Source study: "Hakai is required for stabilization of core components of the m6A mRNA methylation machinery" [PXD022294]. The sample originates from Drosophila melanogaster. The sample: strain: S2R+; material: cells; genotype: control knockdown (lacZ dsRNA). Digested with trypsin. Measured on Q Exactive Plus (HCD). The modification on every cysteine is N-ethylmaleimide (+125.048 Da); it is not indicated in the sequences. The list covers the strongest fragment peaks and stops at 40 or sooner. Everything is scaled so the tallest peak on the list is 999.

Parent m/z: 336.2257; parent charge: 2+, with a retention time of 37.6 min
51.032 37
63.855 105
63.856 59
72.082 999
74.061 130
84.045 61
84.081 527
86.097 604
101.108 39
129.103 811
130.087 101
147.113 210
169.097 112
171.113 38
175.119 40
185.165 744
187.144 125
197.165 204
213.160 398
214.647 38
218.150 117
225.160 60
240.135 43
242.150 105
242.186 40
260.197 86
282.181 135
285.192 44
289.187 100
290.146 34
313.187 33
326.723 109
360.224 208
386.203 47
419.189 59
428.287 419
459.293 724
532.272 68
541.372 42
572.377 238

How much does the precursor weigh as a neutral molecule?
670.437 Da. Working: subtract the proton mass 1.00728 from the m/z, then multiply by 2.

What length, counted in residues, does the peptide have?
Residues: 7.

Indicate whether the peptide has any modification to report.
No modifications to list.

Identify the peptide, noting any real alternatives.
VLVAAAK
Chance of being right: 99%

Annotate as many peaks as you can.
m/z 147.113: y1 +K
m/z 218.150: y2 +A
m/z 289.187: y3 +A
m/z 360.224: y4 +A
m/z 459.293: y5 +V
m/z 572.377: y6 +L
m/z 213.160: b2 +VL
m/z 129.103: y1-H2O
m/z 130.087: y1-NH3
m/z 185.165: a2
m/z 171.113: int VA
m/z 242.150: int VAA
m/z 313.187: int VAAA
m/z 72.082: immonium V
m/z 84.081: immonium K-NH3
m/z 86.097: immonium L/I
m/z 101.108: immonium K

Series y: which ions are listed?
y1, y2, y3, y4, y5 and y6.

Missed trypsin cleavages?
There are none.

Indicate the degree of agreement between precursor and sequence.
m/z (calc) = 336.2262; error = -1.4 ppm.

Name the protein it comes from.
V-type proton ATPase subunit a (Vha100-1, Q9XZ10), residues 307 to 313.